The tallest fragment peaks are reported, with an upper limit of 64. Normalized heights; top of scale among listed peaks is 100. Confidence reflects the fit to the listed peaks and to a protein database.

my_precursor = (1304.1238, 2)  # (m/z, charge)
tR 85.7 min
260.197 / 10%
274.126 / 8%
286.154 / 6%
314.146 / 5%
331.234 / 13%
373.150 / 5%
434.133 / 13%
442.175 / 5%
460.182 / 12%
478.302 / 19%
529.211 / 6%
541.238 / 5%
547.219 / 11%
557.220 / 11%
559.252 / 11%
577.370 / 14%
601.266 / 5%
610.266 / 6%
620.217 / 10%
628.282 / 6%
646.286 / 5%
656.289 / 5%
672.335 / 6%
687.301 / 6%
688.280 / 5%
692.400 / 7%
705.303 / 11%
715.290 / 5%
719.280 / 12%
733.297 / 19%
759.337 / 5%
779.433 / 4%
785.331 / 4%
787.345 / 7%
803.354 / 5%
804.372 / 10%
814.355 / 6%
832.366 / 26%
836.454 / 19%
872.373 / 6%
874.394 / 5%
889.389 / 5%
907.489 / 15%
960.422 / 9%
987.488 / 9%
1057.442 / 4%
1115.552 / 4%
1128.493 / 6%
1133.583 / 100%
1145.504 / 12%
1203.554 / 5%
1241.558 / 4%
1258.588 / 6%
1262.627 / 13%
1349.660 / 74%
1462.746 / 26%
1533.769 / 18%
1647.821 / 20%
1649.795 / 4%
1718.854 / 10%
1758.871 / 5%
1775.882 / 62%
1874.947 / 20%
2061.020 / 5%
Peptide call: LC(+57.02)SGEWVGANAISEPEAGSDVFALK
Probability correct: 0.99
Calculated mass: 2606.2323 Da; Precursor mass error: +0.3 ppm; Taxon: Myxococcus xanthus; Neutral mass: 2606.233 Da; Order taken from the database: L1-E5, P15-E16, L24-K25
Assignments: y2 at 260.197 | int. WV at 286.154 | int. GANA at 314.146 | y3 at 331.234 | int. GEW at 373.150 | int. C(+57.02)SGE at 434.133 | int. SGEW at 460.182 | y4 at 478.302 | b5-H2O at 529.211 | b5 at 547.219 | int. PEAGSD at 557.220 | y5 at 577.370 | y6 at 692.400 | a6 at 705.303 | b6-H2O at 715.290 | b6 at 733.297 | y7 at 779.433 | a7 at 804.372 | b7-H2O at 814.355 | b7 at 832.366 | y8 at 836.454 | b8 at 889.389 | y9 at 907.489 | b9 at 960.422 | b10-NH3 at 1057.442 | y11 at 1133.583 | b11 at 1145.504 | b12-NH3 at 1241.558 | b12 at 1258.588 | y12 at 1262.627 | y13 at 1349.660 | y14 at 1462.746 | y15 at 1533.769 | y16 at 1647.821 | y17 at 1718.854 | y18 at 1775.882 | y19 at 1874.947 | y20 at 2061.020

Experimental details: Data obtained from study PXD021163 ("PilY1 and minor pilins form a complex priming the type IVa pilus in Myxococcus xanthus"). Species sampled: Myxococcus xanthus DK 1622. The sample: strain: DK1622 derivative. Digestion protease: trypsin. Instrument for these spectra: Q Exactive.